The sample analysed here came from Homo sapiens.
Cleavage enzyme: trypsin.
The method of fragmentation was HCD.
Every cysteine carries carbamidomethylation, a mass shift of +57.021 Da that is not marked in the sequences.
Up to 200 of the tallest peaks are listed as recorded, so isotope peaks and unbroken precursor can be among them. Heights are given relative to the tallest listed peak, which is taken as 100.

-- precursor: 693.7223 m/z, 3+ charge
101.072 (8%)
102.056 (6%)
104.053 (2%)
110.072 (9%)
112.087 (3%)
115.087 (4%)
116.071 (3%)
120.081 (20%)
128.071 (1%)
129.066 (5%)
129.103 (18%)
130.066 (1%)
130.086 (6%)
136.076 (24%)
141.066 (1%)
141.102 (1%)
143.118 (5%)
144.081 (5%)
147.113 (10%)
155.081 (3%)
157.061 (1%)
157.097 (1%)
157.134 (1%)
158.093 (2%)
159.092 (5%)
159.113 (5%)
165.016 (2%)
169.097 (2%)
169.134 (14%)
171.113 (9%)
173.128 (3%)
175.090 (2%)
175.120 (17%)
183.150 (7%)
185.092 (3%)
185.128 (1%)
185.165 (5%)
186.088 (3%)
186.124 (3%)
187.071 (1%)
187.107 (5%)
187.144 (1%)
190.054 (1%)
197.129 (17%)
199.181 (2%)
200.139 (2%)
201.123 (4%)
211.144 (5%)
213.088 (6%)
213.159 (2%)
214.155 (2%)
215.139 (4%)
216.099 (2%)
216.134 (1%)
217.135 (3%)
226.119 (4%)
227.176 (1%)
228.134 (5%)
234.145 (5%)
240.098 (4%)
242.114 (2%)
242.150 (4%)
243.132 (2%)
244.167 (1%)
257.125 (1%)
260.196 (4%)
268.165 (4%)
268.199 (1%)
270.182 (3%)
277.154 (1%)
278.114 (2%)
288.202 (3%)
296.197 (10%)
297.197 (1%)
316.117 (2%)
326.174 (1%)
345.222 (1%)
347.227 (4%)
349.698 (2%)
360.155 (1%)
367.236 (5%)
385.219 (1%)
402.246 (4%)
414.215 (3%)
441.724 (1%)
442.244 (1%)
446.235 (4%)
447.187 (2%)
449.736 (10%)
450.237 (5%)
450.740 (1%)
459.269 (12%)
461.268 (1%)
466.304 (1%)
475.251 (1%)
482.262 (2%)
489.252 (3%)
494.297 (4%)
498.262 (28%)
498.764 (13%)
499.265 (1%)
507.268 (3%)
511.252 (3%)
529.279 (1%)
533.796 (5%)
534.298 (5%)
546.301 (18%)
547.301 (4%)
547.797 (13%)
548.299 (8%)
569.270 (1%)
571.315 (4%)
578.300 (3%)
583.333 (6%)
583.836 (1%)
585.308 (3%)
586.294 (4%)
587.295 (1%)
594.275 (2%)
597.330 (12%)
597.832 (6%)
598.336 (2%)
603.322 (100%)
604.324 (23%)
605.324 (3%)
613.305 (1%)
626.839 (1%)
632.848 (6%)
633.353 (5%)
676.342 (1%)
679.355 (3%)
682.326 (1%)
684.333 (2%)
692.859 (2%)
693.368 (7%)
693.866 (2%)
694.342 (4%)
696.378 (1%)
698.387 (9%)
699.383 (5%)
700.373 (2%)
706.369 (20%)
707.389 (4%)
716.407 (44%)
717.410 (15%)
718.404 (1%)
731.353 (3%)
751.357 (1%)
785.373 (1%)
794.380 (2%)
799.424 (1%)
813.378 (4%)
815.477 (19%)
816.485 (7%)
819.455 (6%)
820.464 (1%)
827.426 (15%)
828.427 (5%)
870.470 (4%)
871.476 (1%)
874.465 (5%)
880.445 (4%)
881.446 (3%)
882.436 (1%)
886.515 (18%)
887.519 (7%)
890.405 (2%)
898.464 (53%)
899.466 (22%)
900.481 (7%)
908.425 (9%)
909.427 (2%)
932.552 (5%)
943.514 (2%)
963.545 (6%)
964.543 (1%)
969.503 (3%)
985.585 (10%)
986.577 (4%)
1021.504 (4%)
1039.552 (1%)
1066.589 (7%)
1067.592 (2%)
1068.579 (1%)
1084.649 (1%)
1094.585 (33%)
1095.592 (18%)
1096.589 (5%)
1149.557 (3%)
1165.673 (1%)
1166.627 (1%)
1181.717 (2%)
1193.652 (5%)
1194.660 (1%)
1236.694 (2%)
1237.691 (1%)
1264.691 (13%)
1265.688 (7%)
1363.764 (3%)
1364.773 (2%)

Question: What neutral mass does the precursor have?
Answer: Multiplying (m/z − 1.00728) by 3 gives a neutral mass of 2078.145 Da.

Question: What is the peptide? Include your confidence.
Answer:
  LRIEADEAPVVAVLGSGGGLR - firm, 99%

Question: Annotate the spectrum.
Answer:
603.322	y7
898.464	b8
716.407	y8
1094.585	b10
498.262	b9(2+)
604.324	y7 13C
899.466	b8 13C
815.477	y9
1095.592	b10 13C
546.301	y6
886.515	y10
175.120	y1
197.129	int PV
717.410	y8 13C
827.426	b7
169.134	int PV-28
1264.691	b12
547.797	b10(2+)
498.764	b9(2+) 13C
597.330	b11(2+)
459.269	y5
296.197	int PVV
985.585	y11
449.736	b8(2+)
698.387	b6
171.113	int VA
548.299	b10(2+) 13C
887.519	y10 13C
1066.589	a10
1265.688	b12 13C
816.485	y9 13C
102.056	immonium E
632.848	b12(2+)
597.832	b11(2+) 13C
1096.589	b10 13C2
450.237	b8(2+) 13C
143.118	int VA-28
828.427	b7 13C
367.236	int APVV
185.165	int VL-28
1193.652	b11
228.134	int GGL
633.353	b12(2+) 13C
402.246	y4
586.294	y7-17
870.470	a8
880.445	b8-18
547.301	y6 13C
215.139	int IE-28
268.165	int APV
489.252	b9-18(2+)
605.324	y7 13C2
270.182	int VVA
881.446	b8-18 13C
1363.764	b13
585.308	y7-18
414.215	b7(2+)
112.087	immonium R-17
288.202	y2
1236.694	a12
169.097	int AP
1067.592	a10 13C
243.132	int IE
1364.773	b13 13C
213.159	int VL
158.093	y1-17
316.117	int EAD
598.336	b11(2+) 13C2
349.698	b6(2+)
385.219	y4-17
499.265	b9(2+) 13C2
1237.691	a12 13C
1194.660	b11 13C
442.244	y5-17
871.476	a8 13C
1084.649	y12
450.740	b8(2+) 13C2
187.071	int AD
141.102	int AP-28
529.279	y6-17
466.304	int PVVAV
345.222	y3
587.295	y7-17 13C